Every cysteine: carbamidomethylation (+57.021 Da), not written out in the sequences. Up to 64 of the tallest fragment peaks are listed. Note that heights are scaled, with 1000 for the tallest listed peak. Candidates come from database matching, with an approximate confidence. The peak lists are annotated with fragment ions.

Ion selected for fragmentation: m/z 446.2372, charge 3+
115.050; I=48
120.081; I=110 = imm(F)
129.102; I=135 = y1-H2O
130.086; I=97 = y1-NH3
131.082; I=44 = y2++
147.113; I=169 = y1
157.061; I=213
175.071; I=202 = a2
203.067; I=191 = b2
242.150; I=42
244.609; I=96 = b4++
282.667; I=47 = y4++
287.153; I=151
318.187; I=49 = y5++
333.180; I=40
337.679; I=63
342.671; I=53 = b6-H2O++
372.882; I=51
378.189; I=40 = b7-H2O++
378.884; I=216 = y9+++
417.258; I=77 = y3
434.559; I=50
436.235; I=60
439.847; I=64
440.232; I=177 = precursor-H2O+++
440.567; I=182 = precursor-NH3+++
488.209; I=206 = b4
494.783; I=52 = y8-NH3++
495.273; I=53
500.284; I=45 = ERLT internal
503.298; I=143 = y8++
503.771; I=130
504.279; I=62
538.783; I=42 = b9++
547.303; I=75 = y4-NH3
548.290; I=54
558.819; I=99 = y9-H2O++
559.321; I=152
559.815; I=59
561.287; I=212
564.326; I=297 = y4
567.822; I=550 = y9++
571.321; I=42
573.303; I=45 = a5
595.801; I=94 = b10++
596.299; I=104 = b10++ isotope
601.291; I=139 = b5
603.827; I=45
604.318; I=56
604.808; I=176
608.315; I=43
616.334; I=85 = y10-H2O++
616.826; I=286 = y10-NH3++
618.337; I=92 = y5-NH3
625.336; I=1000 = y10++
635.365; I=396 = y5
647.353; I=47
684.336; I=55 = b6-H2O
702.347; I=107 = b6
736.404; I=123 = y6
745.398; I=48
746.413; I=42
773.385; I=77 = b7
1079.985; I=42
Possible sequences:
* SDERLTAFRNK [99%]
Formula: C56H93N19O19 | Explained intensity: 75% | From protein: NADH dehydrogenase [ubiquinone] 1 beta subcomplex subunit 1 (NDUFB1, O75438) | Residues: 31-41 | Species: Homo sapiens | Measured neutral mass: 1335.690 Da | Residues whose order the peaks leave open: none

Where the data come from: Biological source: Homo sapiens. The enzyme used for digestion was trypsin. Acquired with HCD fragmentation.